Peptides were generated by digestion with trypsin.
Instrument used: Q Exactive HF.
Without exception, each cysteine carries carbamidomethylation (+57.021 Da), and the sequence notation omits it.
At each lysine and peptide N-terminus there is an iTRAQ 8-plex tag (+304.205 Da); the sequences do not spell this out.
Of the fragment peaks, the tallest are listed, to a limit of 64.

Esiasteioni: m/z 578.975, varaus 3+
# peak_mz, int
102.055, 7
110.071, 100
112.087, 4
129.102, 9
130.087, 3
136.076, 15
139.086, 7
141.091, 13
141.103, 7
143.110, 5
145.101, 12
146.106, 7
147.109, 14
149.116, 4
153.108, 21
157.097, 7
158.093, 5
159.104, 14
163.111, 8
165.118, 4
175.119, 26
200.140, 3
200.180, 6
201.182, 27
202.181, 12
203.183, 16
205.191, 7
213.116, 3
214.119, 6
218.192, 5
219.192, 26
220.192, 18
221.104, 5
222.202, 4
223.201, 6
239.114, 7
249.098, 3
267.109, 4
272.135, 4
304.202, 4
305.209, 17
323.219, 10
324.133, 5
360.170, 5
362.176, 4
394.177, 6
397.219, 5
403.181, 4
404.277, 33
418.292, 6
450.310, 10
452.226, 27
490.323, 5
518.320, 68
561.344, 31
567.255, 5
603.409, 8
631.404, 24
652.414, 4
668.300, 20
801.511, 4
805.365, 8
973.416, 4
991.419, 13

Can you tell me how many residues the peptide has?
The peptide has 12 residues.

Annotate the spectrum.
| m/z | ion |
|---|---|
| 102.055 | Imm-E |
| 110.071 | Imm-H |
| 112.087 | Imm-R-NH3 |
| 136.076 | Imm-Y |
| 158.093 | y(1)-NH3 |
| 175.119 | y(1) |
| 221.104 | int(HT-H2O) |
| 239.114 | int(HT) |
| 249.098 | int(EH-H2O) |
| 267.109 | int(EH) |
| 272.135 | y(2)-NH3 |
| 305.209 | intact tag |
| 394.177 | y(6)-H2O^2 |
| 403.181 | y(6)^2 |
| 404.277 | b(1) |
| 452.226 | y(3) |
| 490.323 | a(2) |
| 518.320 | b(2) |
| 567.255 | y(4) |
| 603.409 | a(3) |
| 631.404 | b(3) |
| 668.300 | y(5) |
| 801.511 | b(5) |
| 805.365 | y(6) |
| 973.416 | y(8)-H2O |
| 991.419 | y(8) |

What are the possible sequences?
  VNLIGEHTDYNR [0.99]